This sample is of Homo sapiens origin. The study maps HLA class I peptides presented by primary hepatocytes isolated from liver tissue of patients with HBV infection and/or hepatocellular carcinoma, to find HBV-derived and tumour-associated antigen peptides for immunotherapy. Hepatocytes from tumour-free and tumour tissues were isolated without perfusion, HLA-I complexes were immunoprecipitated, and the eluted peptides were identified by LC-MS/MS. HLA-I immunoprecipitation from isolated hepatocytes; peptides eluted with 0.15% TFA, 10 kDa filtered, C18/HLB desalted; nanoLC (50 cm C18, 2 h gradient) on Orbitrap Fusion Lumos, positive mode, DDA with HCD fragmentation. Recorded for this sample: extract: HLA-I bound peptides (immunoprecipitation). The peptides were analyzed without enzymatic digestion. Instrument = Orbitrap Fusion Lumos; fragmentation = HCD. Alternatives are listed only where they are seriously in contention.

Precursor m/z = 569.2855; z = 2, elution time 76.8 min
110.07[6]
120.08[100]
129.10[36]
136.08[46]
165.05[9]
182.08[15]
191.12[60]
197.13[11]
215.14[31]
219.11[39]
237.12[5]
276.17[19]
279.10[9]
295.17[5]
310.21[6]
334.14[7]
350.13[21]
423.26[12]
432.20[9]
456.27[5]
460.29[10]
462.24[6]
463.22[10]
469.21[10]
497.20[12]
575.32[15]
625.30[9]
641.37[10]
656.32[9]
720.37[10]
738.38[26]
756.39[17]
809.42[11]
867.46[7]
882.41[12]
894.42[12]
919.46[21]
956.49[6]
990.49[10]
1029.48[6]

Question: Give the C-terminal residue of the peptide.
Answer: Y = tyrosine.

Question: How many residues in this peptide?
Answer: It contains 9 residues.

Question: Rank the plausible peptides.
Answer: FAYDAFKIY 0.99

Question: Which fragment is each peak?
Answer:
120.08 → Imm-F
136.08 → Imm-Y
182.08 → y1
191.12 → a2
219.11 → b2
276.17 → FK internal
279.10 → YD internal
295.17 → y2
334.14 → DAF internal
350.13 → AYD internal
423.26 → y3
460.29 → AFKI internal
462.24 → DAFK internal
469.21 → a4
497.20 → b4
641.37 → y5
738.38 → y6-18
756.39 → y6
919.46 → y7
956.49 → b8
990.49 → y8